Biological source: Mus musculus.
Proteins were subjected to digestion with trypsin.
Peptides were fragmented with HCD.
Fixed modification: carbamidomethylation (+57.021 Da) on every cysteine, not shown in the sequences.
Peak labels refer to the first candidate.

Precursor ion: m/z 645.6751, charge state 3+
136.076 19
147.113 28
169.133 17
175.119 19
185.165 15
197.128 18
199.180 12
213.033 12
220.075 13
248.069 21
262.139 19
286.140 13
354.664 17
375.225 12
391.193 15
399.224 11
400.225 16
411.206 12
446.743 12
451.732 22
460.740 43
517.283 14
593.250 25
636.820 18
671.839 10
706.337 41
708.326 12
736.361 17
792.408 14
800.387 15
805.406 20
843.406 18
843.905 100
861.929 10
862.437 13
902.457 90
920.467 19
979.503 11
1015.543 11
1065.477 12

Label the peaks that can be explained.
internal PV-28 at 169.133, y(1) at 175.119, a(2) at 185.165, internal PV at 197.128, y(3) at 391.193, y(8)^2+ at 451.732, b(8)^2+ at 460.740, b(9)^2+ at 517.283, y(5) at 593.250, y(6) at 706.337, b(7) at 792.408, y(7) at 805.406, y(15)^2+ at 861.929, y(15)^2+ iso1 at 862.437, y(8) at 902.457, b(8) at 920.467, y(9) at 1015.543

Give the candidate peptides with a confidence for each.
VLHSFHAQLPVLSDSER
Confidence: confident
Other possibilities: none found

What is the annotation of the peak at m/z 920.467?
The peak at m/z 920.467 belongs to b(8), i.e. the first 8 residues (VLHSFHAQ), charge 1+.

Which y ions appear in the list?
y1, y3, y5, y6, y7, y8, y9 and y15.